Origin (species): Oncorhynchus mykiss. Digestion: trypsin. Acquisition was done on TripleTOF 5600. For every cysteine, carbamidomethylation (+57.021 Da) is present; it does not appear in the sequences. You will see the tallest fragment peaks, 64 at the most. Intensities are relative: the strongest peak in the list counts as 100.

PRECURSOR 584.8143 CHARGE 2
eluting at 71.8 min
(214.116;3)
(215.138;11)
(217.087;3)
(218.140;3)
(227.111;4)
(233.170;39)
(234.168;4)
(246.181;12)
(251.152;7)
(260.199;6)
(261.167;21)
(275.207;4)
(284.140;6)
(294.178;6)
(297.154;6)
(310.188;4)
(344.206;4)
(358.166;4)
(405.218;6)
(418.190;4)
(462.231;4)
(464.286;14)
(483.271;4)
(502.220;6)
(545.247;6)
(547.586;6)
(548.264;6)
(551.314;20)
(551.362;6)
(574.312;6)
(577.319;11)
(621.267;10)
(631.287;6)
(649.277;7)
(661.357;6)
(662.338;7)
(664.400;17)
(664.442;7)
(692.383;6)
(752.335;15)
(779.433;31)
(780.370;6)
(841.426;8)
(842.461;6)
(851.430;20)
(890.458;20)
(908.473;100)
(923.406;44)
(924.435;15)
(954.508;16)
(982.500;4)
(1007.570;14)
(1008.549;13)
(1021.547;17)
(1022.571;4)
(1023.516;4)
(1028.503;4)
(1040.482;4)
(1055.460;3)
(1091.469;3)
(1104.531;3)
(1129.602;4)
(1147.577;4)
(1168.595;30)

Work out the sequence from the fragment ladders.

The precursor, m/z 584.8143 with charge state 2+, has neutral mass 1167.614 Da.

y series from the C-terminal end, starting value H2O + H+ (19.018):
y2 260.199: +241.181 = a gap that could be K + L/I
y4 464.286: +204.087 = a gap that could be F + G
y5 551.314: +87.028 = S
y6 664.400: +113.086 = L/I
y7 779.433: +115.033 = D
y8 908.473: +129.040 = E
y9 1021.547: +113.074 = L/I
Last y ion to whole peptide (MH+): 147.07 = F

Putting the steps together: FLEDLS[204.087 Da][241.181 Da]. This is not a full sequence. L is written for L/I.

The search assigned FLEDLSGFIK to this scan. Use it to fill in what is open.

- GF: calculated 204.090, observed 204.087
- IK: calculated 241.179, observed 241.181
The whole peptide comes to 1167.618 Da, against 1167.614 measured.

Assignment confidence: almost certain, 99%
Peak annotations:
- 260.20: y2 +IK
- 464.29: y4 +GF
- 551.31: y5 +S
- 664.40: y6 +L
- 779.43: y7 +D
- 908.47: y8 +E
- 1021.55: y9 +L
- 890.46: y8-H2O